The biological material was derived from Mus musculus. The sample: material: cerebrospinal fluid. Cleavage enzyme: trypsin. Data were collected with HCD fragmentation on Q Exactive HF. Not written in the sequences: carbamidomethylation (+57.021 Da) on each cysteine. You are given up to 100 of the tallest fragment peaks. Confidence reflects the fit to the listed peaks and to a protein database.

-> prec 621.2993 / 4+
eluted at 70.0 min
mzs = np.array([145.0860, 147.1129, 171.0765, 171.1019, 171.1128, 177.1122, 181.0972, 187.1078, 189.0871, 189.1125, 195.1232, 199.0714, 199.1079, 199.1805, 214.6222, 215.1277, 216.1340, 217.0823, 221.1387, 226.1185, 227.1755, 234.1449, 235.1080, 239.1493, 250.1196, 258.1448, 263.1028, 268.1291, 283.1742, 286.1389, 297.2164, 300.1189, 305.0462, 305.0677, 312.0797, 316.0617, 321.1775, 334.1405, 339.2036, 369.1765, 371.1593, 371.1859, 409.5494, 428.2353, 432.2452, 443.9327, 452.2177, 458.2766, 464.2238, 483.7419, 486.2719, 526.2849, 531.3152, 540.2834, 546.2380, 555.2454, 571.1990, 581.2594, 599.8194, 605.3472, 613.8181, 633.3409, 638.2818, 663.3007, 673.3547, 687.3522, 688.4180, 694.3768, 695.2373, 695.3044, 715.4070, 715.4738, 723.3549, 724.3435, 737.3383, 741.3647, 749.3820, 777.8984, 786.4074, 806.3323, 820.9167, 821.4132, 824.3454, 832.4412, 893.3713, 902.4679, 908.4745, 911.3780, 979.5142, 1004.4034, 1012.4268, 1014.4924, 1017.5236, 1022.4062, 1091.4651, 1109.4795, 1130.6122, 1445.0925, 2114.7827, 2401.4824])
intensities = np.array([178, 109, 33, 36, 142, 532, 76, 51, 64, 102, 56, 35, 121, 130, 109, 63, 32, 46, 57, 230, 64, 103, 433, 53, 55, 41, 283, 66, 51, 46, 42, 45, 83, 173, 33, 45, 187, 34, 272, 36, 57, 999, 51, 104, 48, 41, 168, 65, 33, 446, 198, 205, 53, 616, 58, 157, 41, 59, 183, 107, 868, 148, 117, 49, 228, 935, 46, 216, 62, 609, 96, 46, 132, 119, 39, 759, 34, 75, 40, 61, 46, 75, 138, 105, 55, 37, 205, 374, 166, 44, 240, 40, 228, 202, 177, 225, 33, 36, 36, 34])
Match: RRDPTDPQLFFPTSEGGEMSSK
Estimated confidence: firm
Modifications: none; Monoisotopic mass: 2481.1594 Da; Precursor mass error: +3.5 ppm; Share of listed intensity explained: 63%; Backbone bonds with an ion: 16 of 21; Precursor neutral mass: 2481.168 Da; Order not fixed by the main ion series: R1-D3, P4-D6, P7-Q8
Peaks accounted for: {"y1 +K": 147.1129, "y2 +S": 234.1449, "y3 +S": 321.1775, "y4 +M": 452.2177, "y5 +E": 581.2594, "y6 +G": 638.2818, "y7 +G": 695.3044, "y8 +E": 824.3454, "y9 +S": 911.3780, "y10 +T": 1012.4268, "y11 +P": 1109.4795, "y11^2": 555.2454, "b3 +RRD": 428.2353, "b3^2": 214.6222, "b6 +PTD": 741.3647, "b6^2": 371.1859, "b8^2 +PQ": 483.7419, "b9^2 +L": 540.2834, "b10^2 +F": 613.8181, "b10^3": 409.5494, "b11^2 +F": 687.3522, "b13^2 +PT": 786.4074, "y2-18": 216.1340, "y8-18": 806.3323, "y9-18": 893.3713, "y11-18": 1091.4651, "y11-18^2": 546.2380, "b6-18": 723.3549, "b6-17": 724.3435, "b14-18^2": 820.9167, "b14-17^2": 821.4132, "int TS-18": 171.0765, "int PT-28": 171.1128, "int PT-18": 181.0972, "int TS": 189.0871, "int TD-18": 199.0714, "int PT": 199.1079, "int TD": 217.0823, "int PQ": 226.1185, "int PTS-18": 268.1291, "int PTS": 286.1389, "int PQL": 339.2036, "int PQLF": 486.2719, "int PQLFF": 633.3409}